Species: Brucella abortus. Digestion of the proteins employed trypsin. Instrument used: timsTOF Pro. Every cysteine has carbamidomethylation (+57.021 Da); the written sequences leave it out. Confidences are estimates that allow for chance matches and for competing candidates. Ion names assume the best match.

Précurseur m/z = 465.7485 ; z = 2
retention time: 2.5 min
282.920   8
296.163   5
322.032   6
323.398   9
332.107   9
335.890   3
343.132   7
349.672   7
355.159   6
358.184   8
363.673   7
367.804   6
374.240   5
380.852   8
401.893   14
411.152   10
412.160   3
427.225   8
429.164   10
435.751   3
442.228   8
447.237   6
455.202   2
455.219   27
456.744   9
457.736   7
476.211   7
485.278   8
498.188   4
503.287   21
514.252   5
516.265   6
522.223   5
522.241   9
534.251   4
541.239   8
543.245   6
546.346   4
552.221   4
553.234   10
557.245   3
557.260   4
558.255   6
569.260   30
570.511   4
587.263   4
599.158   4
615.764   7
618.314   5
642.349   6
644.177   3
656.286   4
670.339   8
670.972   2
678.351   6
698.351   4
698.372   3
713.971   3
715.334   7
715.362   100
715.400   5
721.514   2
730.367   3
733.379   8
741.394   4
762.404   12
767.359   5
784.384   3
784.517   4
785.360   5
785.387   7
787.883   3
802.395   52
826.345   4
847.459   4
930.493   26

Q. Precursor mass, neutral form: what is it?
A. The value is 929.482 Da, the product of (m/z − 1.00728) and 2.

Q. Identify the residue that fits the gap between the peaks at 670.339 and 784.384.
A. The residue mass of asparagine (N) is 114.043, which matches the gap of 114.045.

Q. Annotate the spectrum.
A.
m/z 296.16: b3-NH3
m/z 349.67: y6-NH3^2
m/z 358.18: y6^2
m/z 374.24: y3
m/z 429.16: internal-SPDE
m/z 456.74: p-H2O^2
m/z 485.28: y4-H2O
m/z 503.29: y4
m/z 557.26: b5
m/z 569.26: internal-PDEIN
m/z 618.31: y5
m/z 642.35: a6
m/z 670.34: b6
m/z 715.36: y6
m/z 767.36: b7-NH3
m/z 784.38: b7
m/z 785.36: y7-NH3
m/z 802.40: y7
m/z 930.49: p

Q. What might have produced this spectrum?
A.
1. KSPDEINK [99%]

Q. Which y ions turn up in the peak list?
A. y3, y4, y5, y6 and y7.